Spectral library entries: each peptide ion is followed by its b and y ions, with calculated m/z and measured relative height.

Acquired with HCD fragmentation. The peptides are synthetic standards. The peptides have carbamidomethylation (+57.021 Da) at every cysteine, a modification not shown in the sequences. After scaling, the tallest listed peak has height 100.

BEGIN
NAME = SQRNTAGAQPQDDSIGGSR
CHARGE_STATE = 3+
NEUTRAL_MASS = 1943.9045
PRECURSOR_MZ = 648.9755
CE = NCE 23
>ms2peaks
216.098 (1) "b2"
319.172 (2) "y3"
358.178 (1) "b7²⁺"
376.194 (8) "y4"
393.696 (9) "b8²⁺"
457.726 (39) "b9²⁺"
489.278 (2) "y5"
506.252 (2) "b10²⁺"
516.241 (100) "y10²⁺"
570.281 (4) "b11²⁺"
576.310 (3) "y6"
580.271 (4) "y11²⁺"
587.290 (1) "b5"
627.795 (1) "b12²⁺"
644.300 (2) "y13²⁺"
658.327 (7) "b6"
685.308 (1) "b13²⁺"
691.337 (5) "y7"
715.348 (4) "b7"
728.824 (2) "b14²⁺"
785.366 (2) "b15²⁺"
786.385 (14) "b8"
806.364 (9) "y8"
914.444 (50) "b9"
934.422 (3) "y9"
1031.475 (57) "y10"
1159.534 (1) "y11"
END

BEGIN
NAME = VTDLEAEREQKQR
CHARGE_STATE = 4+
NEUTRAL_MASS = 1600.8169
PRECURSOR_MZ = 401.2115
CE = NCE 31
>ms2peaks
175.119 (11) "y1"
201.123 (35) "b2"
303.178 (3) "y2"
316.150 (2) "b3"
348.856 (1) "y8³⁺"
422.741 (8) "y6²⁺"
429.565 (6) "y10³⁺"
431.272 (2) "y3"
467.908 (3) "y11³⁺"
487.262 (14) "y7²⁺"
501.590 (4) "y12³⁺"
522.781 (66) "y8²⁺"
559.331 (2) "y4"
587.302 (100) "y9²⁺"
643.844 (65) "y10²⁺"
688.374 (2) "y5"
701.358 (29) "y11²⁺"
END

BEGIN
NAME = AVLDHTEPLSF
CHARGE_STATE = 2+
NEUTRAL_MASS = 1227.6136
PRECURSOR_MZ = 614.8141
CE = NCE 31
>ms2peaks
166.086 (74) "y1"
171.113 (17) "b2"
253.118 (100) "y2"
432.217 (17) "b8²⁺"
463.255 (11) "y4"
532.275 (9) "b10²⁺"
536.283 (11) "b5"
637.330 (14) "b6"
766.373 (57) "b7"
863.426 (11) "b8"
976.510 (40) "b9"
1058.515 (6) "y9"
1063.542 (9) "b10"
END

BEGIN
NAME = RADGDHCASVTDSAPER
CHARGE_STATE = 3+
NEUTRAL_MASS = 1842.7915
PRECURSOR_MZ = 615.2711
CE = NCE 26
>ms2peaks
175.119 (6) "y1"
326.644 (18) "b6²⁺"
343.172 (8) "b3"
388.183 (1) "y7²⁺"
401.214 (15) "y3"
406.659 (71) "b7²⁺"
442.177 (73) "b8²⁺"
472.251 (8) "y4"
485.693 (68) "b9²⁺"
515.221 (15) "b5"
535.228 (26) "b10²⁺"
559.283 (32) "y5"
585.751 (16) "b11²⁺"
596.767 (7) "y11²⁺"
643.265 (35) "b12²⁺"
652.280 (25) "b6"
665.296 (9) "y12²⁺"
674.310 (33) "y6"
686.781 (8) "b13²⁺"
722.299 (7) "b14²⁺"
722.810 (4) "y13²⁺"
751.320 (5) "y14²⁺"
775.358 (100) "y7"
812.310 (2) "b7"
835.347 (2) "b16²⁺"
844.352 (1) "y16²⁺"
874.427 (31) "y8"
883.348 (2) "b8"
961.458 (53) "y9"
970.380 (3) "b9"
1032.496 (33) "y10"
1069.448 (3) "b10"
1192.526 (7) "y11"
END

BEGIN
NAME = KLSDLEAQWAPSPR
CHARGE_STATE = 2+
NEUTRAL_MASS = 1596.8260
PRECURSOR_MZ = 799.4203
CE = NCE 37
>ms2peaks
175.119 (31) "y1"
242.186 (25) "b2"
272.172 (15) "y2"
329.218 (9) "b3"
359.204 (6) "y3"
444.245 (18) "b4"
456.257 (57) "y4"
527.294 (51) "y5"
713.373 (51) "y6"
841.432 (34) "y7"
885.468 (12) "b8"
912.469 (67) "y8"
1041.511 (67) "y9"
1154.595 (57) "y10"
1269.622 (25) "y11"
1356.654 (100) "y12"
1469.738 (40) "y13"
END

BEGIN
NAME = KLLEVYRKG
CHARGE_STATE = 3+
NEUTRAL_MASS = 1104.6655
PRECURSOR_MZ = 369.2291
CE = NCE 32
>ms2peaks
204.134 (9) "y2"
242.186 (2) "b2"
262.153 (4) "y4²⁺"
311.687 (7) "y5²⁺"
355.270 (6) "b3"
360.235 (19) "y3"
376.208 (5) "y6²⁺"
432.751 (10) "y7²⁺"
484.313 (5) "b4"
489.293 (2) "y8²⁺"
523.299 (87) "y4"
622.367 (71) "y5"
751.410 (100) "y6"
864.494 (26) "y7"
END

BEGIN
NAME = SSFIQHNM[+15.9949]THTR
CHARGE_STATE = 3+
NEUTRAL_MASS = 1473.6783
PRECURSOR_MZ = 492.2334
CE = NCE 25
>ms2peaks
175.071 (21) "b2"
175.119 (1) "y1"
207.116 (3) "y3²⁺"
276.167 (3) "y2"
322.140 (9) "b3"
388.179 (4) "y6²⁺"
413.226 (5) "y3"
435.224 (3) "b4"
456.709 (24) "y7²⁺"
481.213 (1) "b8²⁺"
514.273 (5) "y4"
520.738 (28) "y8²⁺"
577.280 (58) "y9²⁺"
650.814 (100) "y10²⁺"
661.309 (2) "y5"
694.330 (21) "y11²⁺"
775.352 (6) "y6"
912.410 (5) "y7"
END

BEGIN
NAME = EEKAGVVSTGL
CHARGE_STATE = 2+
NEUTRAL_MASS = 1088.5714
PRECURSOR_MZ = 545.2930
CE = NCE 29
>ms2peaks
132.102 (35) "y1"
189.123 (100) "y2"
259.092 (6) "b2"
290.171 (46) "y3"
357.195 (2) "b7²⁺"
377.203 (29) "y4"
387.187 (3) "b3"
400.711 (2) "b8²⁺"
458.225 (4) "b4"
476.271 (12) "y5"
479.746 (1) "b10²⁺"
515.246 (2) "b5"
614.314 (13) "b6"
713.383 (20) "b7"
800.415 (12) "b8"
831.493 (11) "y9"
901.463 (9) "b9"
958.484 (9) "b10"
END

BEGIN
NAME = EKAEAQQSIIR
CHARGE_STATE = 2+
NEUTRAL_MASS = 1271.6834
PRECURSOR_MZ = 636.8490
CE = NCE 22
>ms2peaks
175.119 (22) "y1"
258.145 (16) "b2"
288.203 (15) "y2"
329.182 (26) "b3"
401.287 (2) "y3"
458.225 (22) "b4"
488.319 (20) "y4"
508.280 (3) "y9²⁺"
529.262 (10) "b5"
572.328 (29) "y10²⁺"
616.378 (19) "y5"
657.320 (8) "b6"
744.436 (31) "y6"
785.379 (6) "b7"
815.473 (48) "y7"
944.516 (43) "y8"
985.495 (7) "b9"
1015.553 (100) "y9"
1098.579 (10) "b10"
END

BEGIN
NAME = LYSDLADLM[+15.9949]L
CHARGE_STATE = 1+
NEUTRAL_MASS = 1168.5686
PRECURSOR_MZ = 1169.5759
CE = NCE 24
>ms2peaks
279.137 (12) "y2"
392.221 (13) "y3"
479.214 (8) "b4"
507.248 (14) "y4"
578.285 (30) "y5"
592.298 (12) "b5"
663.335 (37) "b6"
691.370 (13) "y6"
778.362 (74) "b7"
806.396 (7) "y7"
891.446 (100) "b8"
893.428 (22) "y8"
1038.481 (74) "b9"
1056.492 (4) "y9"
END

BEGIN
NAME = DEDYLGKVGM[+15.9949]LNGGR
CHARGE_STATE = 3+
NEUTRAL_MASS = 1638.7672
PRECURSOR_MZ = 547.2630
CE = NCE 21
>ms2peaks
245.077 (33) "b2"
289.162 (2) "y3"
360.104 (32) "b3"
360.677 (2) "y7²⁺"
403.205 (4) "y4"
410.211 (2) "y8²⁺"
474.258 (3) "y9²⁺"
502.769 (80) "y10²⁺"
516.289 (4) "y5"
523.167 (16) "b4"
559.311 (72) "y11²⁺"
562.750 (1) "b10²⁺"
636.251 (10) "b5"
640.843 (43) "y12²⁺"
698.356 (100) "y13²⁺"
720.346 (3) "y7"
819.414 (2) "y8"
920.436 (1) "b8"
END

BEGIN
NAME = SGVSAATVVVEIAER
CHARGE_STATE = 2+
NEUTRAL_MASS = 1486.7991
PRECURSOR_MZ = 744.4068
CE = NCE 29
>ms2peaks
145.061 (3) "b2"
175.119 (9) "y1"
244.129 (25) "b3"
304.162 (7) "y2"
331.161 (20) "b4"
375.199 (16) "y3"
402.198 (17) "b5"
473.235 (19) "b6"
488.283 (15) "y4"
574.283 (11) "b7"
617.325 (25) "y5"
673.352 (7) "b8"
716.394 (46) "y6"
772.420 (5) "b9"
815.462 (100) "y7"
871.488 (2) "b10"
914.531 (48) "y8"
1000.531 (1) "b11"
1015.578 (80) "y9"
1086.615 (62) "y10"
1157.652 (23) "y11"
1244.684 (33) "y12"
END

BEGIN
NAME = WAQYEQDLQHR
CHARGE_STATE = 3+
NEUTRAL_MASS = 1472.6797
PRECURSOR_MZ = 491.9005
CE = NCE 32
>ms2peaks
156.593 (5) "y2²⁺"
175.119 (65) "y1"
220.622 (2) "y3²⁺"
258.124 (29) "b2"
277.164 (20) "y4²⁺"
312.178 (86) "y2"
334.677 (9) "y5²⁺"
386.182 (17) "b3"
398.707 (14) "y6²⁺"
440.236 (100) "y3"
463.228 (16) "y7²⁺"
544.760 (51) "y8²⁺"
549.246 (5) "b4"
553.320 (85) "y4"
608.789 (9) "y9²⁺"
644.307 (31) "y10²⁺"
668.347 (83) "y5"
678.288 (6) "b5"
796.406 (65) "y6"
921.374 (2) "b7"
925.449 (51) "y7"
1088.512 (46) "y8"
END